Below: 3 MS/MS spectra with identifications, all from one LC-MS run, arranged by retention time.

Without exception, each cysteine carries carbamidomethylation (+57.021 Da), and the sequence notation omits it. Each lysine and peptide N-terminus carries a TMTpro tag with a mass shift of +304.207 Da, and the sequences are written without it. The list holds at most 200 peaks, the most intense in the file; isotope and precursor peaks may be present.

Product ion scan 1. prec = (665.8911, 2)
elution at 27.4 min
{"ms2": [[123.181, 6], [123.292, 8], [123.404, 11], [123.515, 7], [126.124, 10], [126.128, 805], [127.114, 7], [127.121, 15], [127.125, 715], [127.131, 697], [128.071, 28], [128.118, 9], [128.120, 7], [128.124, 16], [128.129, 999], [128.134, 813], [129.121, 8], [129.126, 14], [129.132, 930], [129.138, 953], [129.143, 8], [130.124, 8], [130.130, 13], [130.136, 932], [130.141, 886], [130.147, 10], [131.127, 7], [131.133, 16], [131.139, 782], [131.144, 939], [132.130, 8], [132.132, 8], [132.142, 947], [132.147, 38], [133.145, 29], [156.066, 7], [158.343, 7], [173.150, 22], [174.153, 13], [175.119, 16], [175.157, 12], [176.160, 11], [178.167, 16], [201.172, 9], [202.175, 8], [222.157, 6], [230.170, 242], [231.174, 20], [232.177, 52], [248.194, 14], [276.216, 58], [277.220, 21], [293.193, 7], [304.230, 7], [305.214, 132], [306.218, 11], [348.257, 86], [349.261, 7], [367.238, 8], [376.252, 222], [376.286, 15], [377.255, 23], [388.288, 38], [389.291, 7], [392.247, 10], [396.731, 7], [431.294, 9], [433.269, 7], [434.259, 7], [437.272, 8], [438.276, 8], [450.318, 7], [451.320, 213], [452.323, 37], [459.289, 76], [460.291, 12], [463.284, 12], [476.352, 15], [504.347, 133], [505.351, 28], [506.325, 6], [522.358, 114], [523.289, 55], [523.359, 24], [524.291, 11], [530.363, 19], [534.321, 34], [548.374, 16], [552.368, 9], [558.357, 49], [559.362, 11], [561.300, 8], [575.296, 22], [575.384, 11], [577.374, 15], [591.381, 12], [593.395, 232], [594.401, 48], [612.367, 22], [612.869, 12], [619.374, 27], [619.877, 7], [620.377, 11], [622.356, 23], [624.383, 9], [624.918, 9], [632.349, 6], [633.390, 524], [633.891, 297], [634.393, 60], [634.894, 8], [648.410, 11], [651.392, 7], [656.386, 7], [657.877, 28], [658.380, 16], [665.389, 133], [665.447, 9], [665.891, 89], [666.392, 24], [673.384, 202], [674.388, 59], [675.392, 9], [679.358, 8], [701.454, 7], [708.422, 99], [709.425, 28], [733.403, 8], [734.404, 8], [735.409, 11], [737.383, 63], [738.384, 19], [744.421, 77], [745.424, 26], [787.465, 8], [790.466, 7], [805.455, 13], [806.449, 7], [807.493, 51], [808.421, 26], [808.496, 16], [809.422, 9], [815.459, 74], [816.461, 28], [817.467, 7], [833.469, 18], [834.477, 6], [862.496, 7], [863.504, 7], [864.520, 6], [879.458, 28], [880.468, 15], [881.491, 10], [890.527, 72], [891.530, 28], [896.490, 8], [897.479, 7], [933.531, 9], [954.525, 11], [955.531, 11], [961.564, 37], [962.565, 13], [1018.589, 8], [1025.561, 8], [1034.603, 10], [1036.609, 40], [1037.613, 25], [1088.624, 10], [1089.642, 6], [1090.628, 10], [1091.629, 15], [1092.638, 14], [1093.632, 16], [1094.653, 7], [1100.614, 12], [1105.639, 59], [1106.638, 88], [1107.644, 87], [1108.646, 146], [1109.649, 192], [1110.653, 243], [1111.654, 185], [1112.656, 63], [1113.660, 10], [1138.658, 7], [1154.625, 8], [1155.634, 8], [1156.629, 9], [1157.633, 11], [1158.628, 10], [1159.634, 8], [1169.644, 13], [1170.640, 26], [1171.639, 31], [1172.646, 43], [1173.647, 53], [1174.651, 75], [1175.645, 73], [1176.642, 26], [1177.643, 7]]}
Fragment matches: 128.129 [reporter], 129.138 [reporter], 132.142 [reporter], 131.144 [reporter], 130.136 [reporter], 129.132 [reporter], 130.141 [reporter], 128.134 [reporter], 126.128 [reporter], 131.139 [reporter], 127.125 [reporter], 127.131 [reporter], 633.390 [p-CH4SO 2+], 633.891 [p-CH4SO 2+ M+1], 593.395 [y_3], 376.252 [b_1], 451.320 [y_1], 673.384 [b_4-CH4SO], 504.347 [y_2-H2O], 665.389 [p 2+], 305.214 [tag ion], 522.358 [y_2], 708.422 [y_4], 665.891 [p 2+ M+1], 348.257 [a_1], 744.421 [b_5-CH4SO], 459.289 [b_2-CH4SO], 815.459 [b_6-CH4SO], 890.527 [y_6-CH4SO], 737.383 [b_4], 634.393 [p-CH4SO 2+ M+2], 674.388 [b_4-CH4SO M+1], 523.289 [b_2], 807.493 [y_5], 558.357 [b_3-CH4SO], 594.401 [y_3 M+1], 132.147 [reporter], 452.323 [y_1 M+1], 133.145 [reporter], 891.530 [y_6-CH4SO M+1], 879.458 [b_6], 709.425 [y_4 M+1], 505.351 [y_2-H2O M+1], 816.461 [b_6-CH4SO M+1], 745.424 [b_5-CH4SO M+1], 808.421 [b_5], 666.392 [p 2+ M+2], 523.359 [y_2 M+1], 377.255 [b_1 M+1], 622.356 [b_3], 738.384 [b_4 M+1], 128.124 [reporter], 131.133 [reporter], 808.496 [y_5 M+1], 880.468 [b_6 M+1], 127.121 [reporter], 129.126 [reporter], 130.130 [reporter], 460.291 [b_2-CH4SO M+1], 955.531 [y_6 M+1], 575.384 [y_3-H2O], 954.525 [y_6], 524.291 [b_2 M+1], 559.362 [b_3-CH4SO M+1], 306.218 [tag ion M+1], 130.147 [reporter], 126.124 [reporter], 809.422 [b_5 M+1], 675.392 [b_4-CH4SO M+2], 634.894 [p-CH4SO 2+ M+3], 129.143 [reporter], 790.466 [y_5-NH3], 817.467 [b_6-CH4SO M+2], 656.386 [p-H2O 2+], 349.261 [a_1 M+1]
Proposed peptide: AM[Oxidation]VDAAK at M+1 0.99
Bonds covered: 6 of 6 | Observed mass: 1329.768 Da (M+1 peak)

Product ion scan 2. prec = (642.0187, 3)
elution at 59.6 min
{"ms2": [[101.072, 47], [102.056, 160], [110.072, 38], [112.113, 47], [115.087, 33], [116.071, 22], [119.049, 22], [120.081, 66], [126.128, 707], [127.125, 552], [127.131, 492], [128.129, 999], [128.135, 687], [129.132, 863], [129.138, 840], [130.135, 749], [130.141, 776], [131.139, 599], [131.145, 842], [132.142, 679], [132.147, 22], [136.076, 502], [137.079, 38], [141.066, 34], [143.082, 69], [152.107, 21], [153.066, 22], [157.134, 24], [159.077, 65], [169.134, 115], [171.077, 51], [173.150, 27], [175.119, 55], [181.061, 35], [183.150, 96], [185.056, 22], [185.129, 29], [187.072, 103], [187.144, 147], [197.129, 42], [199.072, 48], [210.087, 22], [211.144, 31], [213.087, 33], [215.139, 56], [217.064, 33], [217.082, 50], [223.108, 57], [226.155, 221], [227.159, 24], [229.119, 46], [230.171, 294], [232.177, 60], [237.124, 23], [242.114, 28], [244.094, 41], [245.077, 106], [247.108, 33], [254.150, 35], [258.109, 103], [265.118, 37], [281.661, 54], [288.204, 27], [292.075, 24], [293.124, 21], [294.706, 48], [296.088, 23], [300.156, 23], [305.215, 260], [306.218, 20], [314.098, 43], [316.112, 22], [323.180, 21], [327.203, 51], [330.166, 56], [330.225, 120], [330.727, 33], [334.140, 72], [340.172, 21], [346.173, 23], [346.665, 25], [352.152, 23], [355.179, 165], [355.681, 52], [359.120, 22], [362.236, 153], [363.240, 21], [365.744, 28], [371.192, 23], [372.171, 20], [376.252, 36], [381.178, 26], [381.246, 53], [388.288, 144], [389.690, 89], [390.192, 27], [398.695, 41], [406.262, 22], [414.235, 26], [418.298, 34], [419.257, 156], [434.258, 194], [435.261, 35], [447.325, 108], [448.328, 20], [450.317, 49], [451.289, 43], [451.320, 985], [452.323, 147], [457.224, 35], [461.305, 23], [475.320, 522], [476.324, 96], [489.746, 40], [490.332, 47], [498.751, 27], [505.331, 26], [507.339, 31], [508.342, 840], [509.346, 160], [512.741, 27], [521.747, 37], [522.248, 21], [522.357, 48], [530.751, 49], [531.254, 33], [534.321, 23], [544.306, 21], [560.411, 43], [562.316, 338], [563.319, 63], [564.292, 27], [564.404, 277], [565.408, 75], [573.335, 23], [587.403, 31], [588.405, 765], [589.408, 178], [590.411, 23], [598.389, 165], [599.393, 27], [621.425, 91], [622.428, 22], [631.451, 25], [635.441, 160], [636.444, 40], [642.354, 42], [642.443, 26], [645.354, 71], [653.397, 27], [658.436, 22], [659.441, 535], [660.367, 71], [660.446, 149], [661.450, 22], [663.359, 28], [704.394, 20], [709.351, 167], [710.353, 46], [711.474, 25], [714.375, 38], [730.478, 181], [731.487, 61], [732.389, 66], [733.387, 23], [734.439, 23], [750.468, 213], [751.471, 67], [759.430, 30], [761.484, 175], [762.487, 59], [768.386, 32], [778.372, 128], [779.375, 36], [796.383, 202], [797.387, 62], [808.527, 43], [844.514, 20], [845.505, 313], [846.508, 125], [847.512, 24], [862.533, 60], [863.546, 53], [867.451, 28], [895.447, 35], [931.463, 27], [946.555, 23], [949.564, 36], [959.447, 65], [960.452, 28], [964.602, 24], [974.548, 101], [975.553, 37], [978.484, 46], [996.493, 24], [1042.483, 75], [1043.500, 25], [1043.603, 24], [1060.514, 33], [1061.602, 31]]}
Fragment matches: 128.129 [reporter], 451.320 [y_1], 129.132 [reporter], 131.145 [reporter], 129.138 [reporter], 130.141 [reporter], 130.135 [reporter], 126.128 [reporter], 128.135 [reporter], 132.142 [reporter], 131.139 [reporter], 127.125 [reporter], 136.076 [Imm-Y], 127.131 [reporter], 562.316 [b_2], 564.404 [y_2], 305.215 [tag ion], 750.468 [y_4], 796.383 [b_4], 434.258 [b_1], 709.351 [b_3], 635.441 [y_3], 102.056 [Imm-E], 452.323 [y_1 M+1], 778.372 [b_4-H2O], 1042.483 [b_6-H2O], 565.408 [y_2 M+1], 334.140 [SYT-H2O internal], 645.354 [b_3-CH4SO], 751.471 [y_4 M+1], 732.389 [b_4-CH4SO], 959.447 [b_5], 563.319 [b_2 M+1], 797.387 [b_4 M+1], 330.166 [TID internal], 101.072 [Imm-Q], 710.353 [b_3 M+1], 636.444 [y_3 M+1], 137.079 [Imm-Y M+1], 779.375 [b_4-H2O M+1], 435.261 [b_1 M+1], 895.447 [b_5-CH4SO], 768.386 [a_4], 960.452 [b_5 M+1], 996.493 [b_6-CH4SO], 964.602 [y_6], 733.387 [b_4-CH4SO M+1], 352.152 [SYT internal], 534.321 [a_2], 300.156 [IDA internal], 132.147 [reporter], 406.262 [a_1], 544.306 [b_2-H2O], 306.218 [tag ion M+1]
Proposed peptide: EQM[Oxidation]SYTIDALK at M+1 0.99
Bonds covered: 9 of 10 | Observed mass: 1923.034 Da (M+1 peak)

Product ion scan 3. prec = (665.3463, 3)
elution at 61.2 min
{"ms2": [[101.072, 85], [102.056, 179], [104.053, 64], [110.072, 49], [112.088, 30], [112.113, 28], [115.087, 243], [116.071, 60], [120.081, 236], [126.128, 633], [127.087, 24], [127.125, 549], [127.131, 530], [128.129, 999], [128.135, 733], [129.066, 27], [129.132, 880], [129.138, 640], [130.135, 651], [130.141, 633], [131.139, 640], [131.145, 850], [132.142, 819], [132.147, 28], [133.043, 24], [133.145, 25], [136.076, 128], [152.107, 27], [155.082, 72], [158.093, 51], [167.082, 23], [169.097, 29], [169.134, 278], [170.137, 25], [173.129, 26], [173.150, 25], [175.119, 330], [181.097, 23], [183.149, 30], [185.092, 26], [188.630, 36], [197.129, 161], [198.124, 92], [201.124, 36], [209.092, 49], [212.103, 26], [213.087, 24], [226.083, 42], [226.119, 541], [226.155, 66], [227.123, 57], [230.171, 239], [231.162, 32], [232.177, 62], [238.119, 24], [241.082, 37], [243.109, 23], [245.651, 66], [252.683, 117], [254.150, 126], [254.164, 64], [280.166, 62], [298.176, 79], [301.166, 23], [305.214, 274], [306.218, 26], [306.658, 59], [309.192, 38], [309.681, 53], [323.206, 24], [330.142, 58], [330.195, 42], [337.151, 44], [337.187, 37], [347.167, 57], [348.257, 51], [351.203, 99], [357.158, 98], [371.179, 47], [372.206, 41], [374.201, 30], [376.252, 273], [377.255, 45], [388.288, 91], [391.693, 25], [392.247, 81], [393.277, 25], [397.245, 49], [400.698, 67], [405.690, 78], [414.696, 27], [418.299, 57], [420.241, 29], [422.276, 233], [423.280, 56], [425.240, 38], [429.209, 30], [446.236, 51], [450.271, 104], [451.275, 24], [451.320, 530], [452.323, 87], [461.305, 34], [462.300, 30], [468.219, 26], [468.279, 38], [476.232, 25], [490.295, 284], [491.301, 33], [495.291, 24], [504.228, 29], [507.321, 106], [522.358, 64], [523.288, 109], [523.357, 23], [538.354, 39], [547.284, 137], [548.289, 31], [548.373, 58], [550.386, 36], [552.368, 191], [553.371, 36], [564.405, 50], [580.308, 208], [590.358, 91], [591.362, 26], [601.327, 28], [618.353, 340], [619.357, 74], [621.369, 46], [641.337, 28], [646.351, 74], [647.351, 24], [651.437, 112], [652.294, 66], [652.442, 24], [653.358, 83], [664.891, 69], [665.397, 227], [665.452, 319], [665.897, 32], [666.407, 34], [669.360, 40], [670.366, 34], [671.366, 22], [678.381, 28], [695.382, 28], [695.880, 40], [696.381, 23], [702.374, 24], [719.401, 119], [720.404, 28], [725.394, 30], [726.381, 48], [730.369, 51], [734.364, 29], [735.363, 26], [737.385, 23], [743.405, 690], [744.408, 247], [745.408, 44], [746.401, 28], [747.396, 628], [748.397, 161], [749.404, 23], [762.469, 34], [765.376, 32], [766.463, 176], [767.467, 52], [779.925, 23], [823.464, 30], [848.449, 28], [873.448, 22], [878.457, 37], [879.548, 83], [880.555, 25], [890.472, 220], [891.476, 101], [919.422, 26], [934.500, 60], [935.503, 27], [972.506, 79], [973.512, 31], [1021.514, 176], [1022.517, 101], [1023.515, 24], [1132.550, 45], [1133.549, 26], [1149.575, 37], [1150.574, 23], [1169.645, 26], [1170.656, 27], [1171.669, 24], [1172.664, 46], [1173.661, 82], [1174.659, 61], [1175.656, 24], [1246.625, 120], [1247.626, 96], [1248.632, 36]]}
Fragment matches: 128.129 [reporter], 129.132 [reporter], 131.145 [reporter], 132.142 [reporter], 128.135 [reporter], 743.405 [y_7], 130.135 [reporter], 131.139 [reporter], 129.138 [reporter], 126.128 [reporter], 130.141 [reporter], 747.396 [b_4], 127.125 [reporter], 127.131 [reporter], 618.353 [b_3], 175.119 [y_1], 490.295 [b_2], 305.214 [tag ion], 376.252 [b_1], 744.408 [y_7 M+1], 120.081 [Imm-F], 890.472 [y_8], 102.056 [Imm-E], 1021.514 [y_9], 748.397 [b_4 M+1], 547.284 [y_5], 1246.625 [y_11], 719.401 [a_4], 891.476 [y_8 M+1], 1022.517 [y_9 M+1], 357.158 [PQM internal], 1247.626 [y_11 M+1], 590.358 [a_3], 101.072 [Imm-Q], 298.176 [PVT internal], 972.506 [b_6], 646.351 [y_6], 619.357 [b_3 M+1], 104.053 [Imm-M], 280.166 [PVT-H2O internal], 330.142 [y_3-NH3], 347.167 [y_3], 348.257 [a_1], 158.093 [y_1-NH3], 446.236 [y_4], 730.369 [b_4-NH3], 397.245 [PVTV internal], 726.381 [y_7-NH3], 377.255 [b_1 M+1], 1132.550 [y_10-NH3], 745.408 [y_7 M+2], 372.206 [y_7 2+], 1149.575 [y_10], 1248.632 [y_11 M+2], 491.301 [b_2 M+1], 973.512 [b_6 M+1], 548.289 [y_5 M+1], 429.209 [y_4-NH3], 112.088 [Imm-R-NH3], 725.394 [y_7-H2O], 462.300 [a_2], 504.228 [PQMF internal], 720.404 [a_4 M+1], 132.147 [reporter], 601.327 [b_3-NH3], 591.362 [a_3 M+1], 1133.549 [y_10-NH3 M+1], 306.218 [tag ion M+1], 133.145 [reporter], 1023.515 [y_9 M+2], 647.351 [y_6 M+1], 749.404 [b_4 M+2], 1150.574 [y_10 M+1], 873.448 [y_8-NH3]
Proposed peptide: ANQEPQMFPVTVGDR at M+1 0.99
Bonds covered: 13 of 14 | Observed mass: 1993.017 Da (M+1 peak)

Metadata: Sample organism: Arabidopsis thaliana. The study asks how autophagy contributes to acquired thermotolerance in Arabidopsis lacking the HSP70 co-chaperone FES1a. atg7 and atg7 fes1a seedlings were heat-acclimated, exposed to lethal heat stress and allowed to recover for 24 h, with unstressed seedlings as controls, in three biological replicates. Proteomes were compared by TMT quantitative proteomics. Sample details: material: seedlings; medium: MS solid medium. Enzymatic digestion was performed using trypsin. For these measurements the instrument was Q Exactive HF and fragmentation was done by HCD.